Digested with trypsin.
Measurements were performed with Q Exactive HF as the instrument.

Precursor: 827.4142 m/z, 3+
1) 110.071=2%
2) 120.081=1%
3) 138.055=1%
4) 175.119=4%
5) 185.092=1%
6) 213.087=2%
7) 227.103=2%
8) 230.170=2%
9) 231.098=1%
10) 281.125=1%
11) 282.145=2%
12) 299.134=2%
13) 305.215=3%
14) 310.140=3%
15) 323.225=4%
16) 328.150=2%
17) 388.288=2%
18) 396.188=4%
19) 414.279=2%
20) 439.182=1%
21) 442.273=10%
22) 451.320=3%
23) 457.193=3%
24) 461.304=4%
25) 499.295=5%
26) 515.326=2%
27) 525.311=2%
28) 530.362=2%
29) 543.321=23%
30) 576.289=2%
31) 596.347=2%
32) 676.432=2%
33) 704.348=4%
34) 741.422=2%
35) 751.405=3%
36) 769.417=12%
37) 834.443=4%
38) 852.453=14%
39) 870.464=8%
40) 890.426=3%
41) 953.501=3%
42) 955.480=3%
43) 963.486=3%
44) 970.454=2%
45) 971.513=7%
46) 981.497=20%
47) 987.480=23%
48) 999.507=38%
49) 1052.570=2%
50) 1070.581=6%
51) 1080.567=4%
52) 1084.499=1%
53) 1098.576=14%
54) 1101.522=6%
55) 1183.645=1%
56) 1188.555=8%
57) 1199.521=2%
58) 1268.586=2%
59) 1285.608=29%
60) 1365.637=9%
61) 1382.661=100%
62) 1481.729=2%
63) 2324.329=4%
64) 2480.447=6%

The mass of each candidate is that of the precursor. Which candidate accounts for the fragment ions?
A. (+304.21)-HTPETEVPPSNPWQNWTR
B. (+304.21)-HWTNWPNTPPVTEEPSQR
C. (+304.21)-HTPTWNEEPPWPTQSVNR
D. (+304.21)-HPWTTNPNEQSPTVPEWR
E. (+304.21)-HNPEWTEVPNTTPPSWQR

(+304.21)-HTPETEVPPSNPWQNWTR, option A. The counts of b and y ions that match are 16 for A, 2 for B, 4 for C, 3 for D and 3 for E.

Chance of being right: 99%
Peaks accounted for: {"y11": 1382.661, "b6": 999.507, "y10": 1285.608, "b2": 543.321, "y7": 987.480, "b6-H2O": 981.497, "b7": 1098.576, "b5-H2O": 852.453, "b4": 769.417, "b1": 442.273, "y11-NH3": 1365.637, "y9": 1188.555, "b5": 870.464, "a6": 971.513, "a7": 1070.581, "y8": 1101.522, "y1": 175.119, "internal-PPSN": 396.188, "y5": 704.348, "b7-H2O": 1080.567, "y6": 890.426, "cleaved tag": 305.215, "internal-TPE-H2O": 310.140, "internal-PETE": 457.193, "b4-H2O": 751.405, "y4": 576.289, "a4": 741.422, "a1": 414.279, "internal-TPE": 328.150, "internal-PE": 227.103, "imm H": 110.071, "y10-NH3": 1268.586, "b2-H2O": 525.311, "y12": 1481.729, "internal-PPS": 282.145, "a2": 515.326, "internal-PSN": 299.134, "internal-ET-H2O": 213.087, "y7-NH3": 970.454, "internal-PSN-H2O": 281.125, "internal-PS": 185.092, "internal-ET": 231.098, "y8-NH3": 1084.499}